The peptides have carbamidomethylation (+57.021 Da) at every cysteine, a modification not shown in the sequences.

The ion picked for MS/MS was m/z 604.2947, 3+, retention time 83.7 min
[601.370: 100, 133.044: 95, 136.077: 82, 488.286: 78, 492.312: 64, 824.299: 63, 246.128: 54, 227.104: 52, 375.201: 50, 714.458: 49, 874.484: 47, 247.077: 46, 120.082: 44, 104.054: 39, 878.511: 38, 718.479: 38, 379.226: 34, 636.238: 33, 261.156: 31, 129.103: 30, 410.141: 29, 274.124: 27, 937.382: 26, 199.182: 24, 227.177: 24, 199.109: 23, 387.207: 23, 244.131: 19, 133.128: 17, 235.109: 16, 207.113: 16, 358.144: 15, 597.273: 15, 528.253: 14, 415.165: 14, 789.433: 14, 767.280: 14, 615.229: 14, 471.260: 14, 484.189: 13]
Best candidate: MDYPEMGLCIIINNK
How sure: 99%
Molecular formula: C78H127N19O24S3
Calculated mass: 1809.8463 Da
Taxon: Homo sapiens
Neutral mass: 1809.862 Da
Stretches of unproven order: M1-D2, P4-E5, N14-K15
Matched peaks: immonium M = 104.054 | y1-H2O = 129.103 | immonium C(cam) = 133.044 | immonium Y = 136.077 | internal-PE-CO = 199.109 | internal-II-CO = 199.182 | internal-PE = 227.104 | internal-II = 227.177 | y2-NH3 = 244.131 | internal-LC-CO = 246.128 | b2 = 247.077 | y2 = 261.156 | internal-LC = 274.124 | internal-PEM = 358.144 | y3 = 375.201 | internal-LCI = 387.207 | b3 = 410.141 | internal-PEMG = 415.165 | y4-NH3 = 471.260 | y4 = 488.286 | internal-PEMGL = 528.253 | y5 = 601.370 | b5 = 636.238 | y6 = 714.458 | b6 = 767.280 | b7 = 824.299 | y7 = 874.484 | b8 = 937.382

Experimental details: The sample was prepared from Homo sapiens. Proteolysis: trypsin. Note that fragmentation was by HCD.